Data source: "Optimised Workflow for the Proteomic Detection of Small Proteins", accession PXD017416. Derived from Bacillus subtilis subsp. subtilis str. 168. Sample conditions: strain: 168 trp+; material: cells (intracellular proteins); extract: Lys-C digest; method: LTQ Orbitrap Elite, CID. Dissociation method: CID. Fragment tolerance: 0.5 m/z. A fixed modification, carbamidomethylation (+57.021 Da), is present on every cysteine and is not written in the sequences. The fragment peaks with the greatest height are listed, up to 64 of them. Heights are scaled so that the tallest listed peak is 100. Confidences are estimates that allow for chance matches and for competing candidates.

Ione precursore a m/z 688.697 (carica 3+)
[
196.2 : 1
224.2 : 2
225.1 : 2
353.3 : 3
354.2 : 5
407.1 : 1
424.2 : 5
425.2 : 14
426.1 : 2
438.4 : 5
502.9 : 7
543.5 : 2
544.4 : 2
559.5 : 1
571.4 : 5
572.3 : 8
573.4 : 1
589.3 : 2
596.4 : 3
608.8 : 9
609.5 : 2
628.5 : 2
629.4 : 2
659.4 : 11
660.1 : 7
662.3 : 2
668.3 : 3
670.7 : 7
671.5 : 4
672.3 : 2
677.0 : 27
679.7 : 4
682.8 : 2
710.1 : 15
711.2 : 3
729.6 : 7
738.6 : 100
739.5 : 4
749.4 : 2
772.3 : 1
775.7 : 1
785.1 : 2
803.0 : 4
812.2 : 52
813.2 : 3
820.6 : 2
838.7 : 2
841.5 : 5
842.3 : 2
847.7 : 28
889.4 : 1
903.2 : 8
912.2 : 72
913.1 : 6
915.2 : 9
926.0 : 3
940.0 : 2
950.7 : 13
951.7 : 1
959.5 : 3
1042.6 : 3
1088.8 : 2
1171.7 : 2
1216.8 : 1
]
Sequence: QIEAFGTTPDELRQLFAK (99%)
Mods: none; Monoisotopic mass: 2063.0688 Da; Bonds covered: 9 of 17; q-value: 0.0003; Order taken from the database: Q1-I2, P9-D10, L12-K18
Fragment annotation: 353.3: b3-H2O; 354.2: b3-NH3; 424.2: b4-H2O; 425.2: b4-NH3; 426.1: b4-NH3+i; 438.4: y7(2+); 502.9: y8(2+); 572.3: b5-NH3; 573.4: b5-NH3+i; 608.8: y10(2+); 629.4: b6-NH3; 659.4: y11(2+); 682.8: parent-H2O(3+); 710.1: y12(2+); 738.6: y13(2+); 803.0: y14-H2O(2+); 812.2: y14(2+); 841.5: b15-H2O(2+); 847.7: y15(2+); 912.2: y16(2+); 915.2: b16-H2O(2+); 950.7: b17-H2O(2+)